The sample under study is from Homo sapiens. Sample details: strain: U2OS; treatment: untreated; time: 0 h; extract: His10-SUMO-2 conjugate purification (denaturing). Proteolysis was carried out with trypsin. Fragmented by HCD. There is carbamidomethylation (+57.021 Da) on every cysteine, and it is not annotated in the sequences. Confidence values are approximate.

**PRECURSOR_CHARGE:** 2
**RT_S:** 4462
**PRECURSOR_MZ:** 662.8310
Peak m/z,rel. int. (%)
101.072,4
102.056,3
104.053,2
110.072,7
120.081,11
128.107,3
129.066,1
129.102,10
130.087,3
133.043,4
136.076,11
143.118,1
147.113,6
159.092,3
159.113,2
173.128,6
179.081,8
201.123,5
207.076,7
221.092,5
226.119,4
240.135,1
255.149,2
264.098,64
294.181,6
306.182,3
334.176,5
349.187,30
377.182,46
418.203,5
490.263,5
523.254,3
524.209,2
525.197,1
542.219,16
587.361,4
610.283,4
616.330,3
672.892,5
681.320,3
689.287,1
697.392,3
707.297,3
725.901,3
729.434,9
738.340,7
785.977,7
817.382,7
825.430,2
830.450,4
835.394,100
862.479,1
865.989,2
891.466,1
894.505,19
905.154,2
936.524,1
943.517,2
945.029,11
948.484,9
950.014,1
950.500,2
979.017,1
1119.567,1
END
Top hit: [Carbamyl]-YGLIPGASNDFK [high]
Mods: carbamylation on the N-terminus
Molecular formula: C60H89N15O19
Theoretical neutral mass: 1323.6459 Da
Share of listed intensity explained: 72%
Bonds covered: 10 of 11
Protein: Zinc finger and BTB domain-containing protein 10 (ZBTB10, Q96DT7)
Protein positions: 685-696
Species: Homo sapiens
Neutral mass: 1323.647 Da
Stretches of unproven order: N9-D10
Interpreted peaks:
- y1, 147.113
- y2, 294.181
- y4, 523.254
- y5, 610.283
- y6, 681.320
- y7, 738.340
- y8, 835.394
- y8 2+, 418.203
- y9, 948.484
- b1, 207.076
- b2, 264.098
- b3, 377.182
- b4, 490.263
- y1-H2O, 129.102
- y1-NH3, 130.087
- y8-H2O, 817.382
- a1, 179.081
- a3, 349.187
- internal GA-CO, 101.072
- internal GA, 129.066
- internal PGA, 226.119
- internal PGASND, 542.219
- Imm-F, 120.081
- Imm-Y, 136.076